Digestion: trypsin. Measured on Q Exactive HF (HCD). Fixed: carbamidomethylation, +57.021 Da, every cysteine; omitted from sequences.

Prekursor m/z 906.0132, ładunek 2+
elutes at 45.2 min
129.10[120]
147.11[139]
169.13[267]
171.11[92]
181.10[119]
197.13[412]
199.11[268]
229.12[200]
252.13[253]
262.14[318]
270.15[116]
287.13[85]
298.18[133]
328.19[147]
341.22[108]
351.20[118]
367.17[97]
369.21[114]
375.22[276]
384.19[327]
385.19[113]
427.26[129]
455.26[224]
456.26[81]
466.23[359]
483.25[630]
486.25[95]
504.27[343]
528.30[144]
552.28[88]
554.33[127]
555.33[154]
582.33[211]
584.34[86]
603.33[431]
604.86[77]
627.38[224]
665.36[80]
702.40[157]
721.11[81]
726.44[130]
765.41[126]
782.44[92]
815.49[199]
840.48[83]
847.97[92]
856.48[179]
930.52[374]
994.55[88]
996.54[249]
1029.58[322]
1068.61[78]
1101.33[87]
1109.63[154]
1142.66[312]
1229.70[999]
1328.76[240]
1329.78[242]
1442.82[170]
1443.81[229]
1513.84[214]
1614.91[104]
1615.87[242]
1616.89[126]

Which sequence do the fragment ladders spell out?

The precursor ion at m/z 906.0132 carries charge 2+, so its neutral mass is 1810.012 Da.

The y-ion series, read from the C-terminus, with a start of 19.018 (water plus a proton):
y1 147.11: +128.09 = K
y2 262.14: +115.03 = D
y3 375.22: +113.08 = L/I
y4 504.27: +129.05 = E
y5 603.33: +99.06 = V
y6 702.40: +99.07 = V
y7 815.49: +113.09 = L/I
y8 930.52: +115.03 = D
y9 1029.58: +99.06 = V
y10 1142.66: +113.08 = L/I
y11 1229.70: +87.04 = S
y12 1328.76: +99.06 = V
y13 1442.82: +114.06 = N
y14 1513.84: +71.02 = A
Step from the last y ion to MH+: 297.18 = a gap, not read here

Beginning at a proton (1.007), read the b ions from the N-terminus:
b2 197.13: +196.12 = maybe P + V; order not shown
b3 298.18: +101.05 = T
b4 369.21: +71.03 = A
b5 483.25: +114.04 = N
b6 582.33: +99.08 = V
b8 782.44: +200.11 = maybe L/I + S, or T + V; order not shown
b10 996.54: +214.10 = maybe D + V; order not shown
b11 1109.63: +113.09 = L/I

Together the steps give (196.12 Da)TANVSLVDLVVELDK, with each open stretch written as its mass. I and L are not distinguished.

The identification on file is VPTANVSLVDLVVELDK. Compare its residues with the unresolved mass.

VP weighs 196.121, for the gap of 196.12.
Peptide mass: 1810.009 Da (calculated).

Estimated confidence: 99%
Assigned peaks: y1 147.11, y2 262.14, y3 375.22, y4 504.27, y5 603.33, y6 702.40, y7 815.49, y8 930.52, y9 1029.58, y10 1142.66, y11 1229.70, y12 1328.76, y13 1442.82, y14 1513.84, y15 1614.91, y16++ 856.48, b2 197.13, b3 298.18, b4 369.21, b5 483.25, b6 582.33, b8 782.44, b10 996.54, b11 1109.63, y1-H2O 129.10, y4-H2O 486.25, y16-NH3++ 847.97, b4-H2O 351.20, b5-NH3 466.23, b8-NH3 765.41, a2 169.13, a4 341.22, a5 455.26, a6 554.33, internal PT-CO 171.11, internal PT-H2O 181.10, internal PT 199.11, internal DL 229.12, internal PTA-H2O 252.13, internal PTA 270.15, internal TAN 287.13, internal LVD 328.19, internal PTAN 384.19, internal VDLV 427.26, y13 M+1 1443.81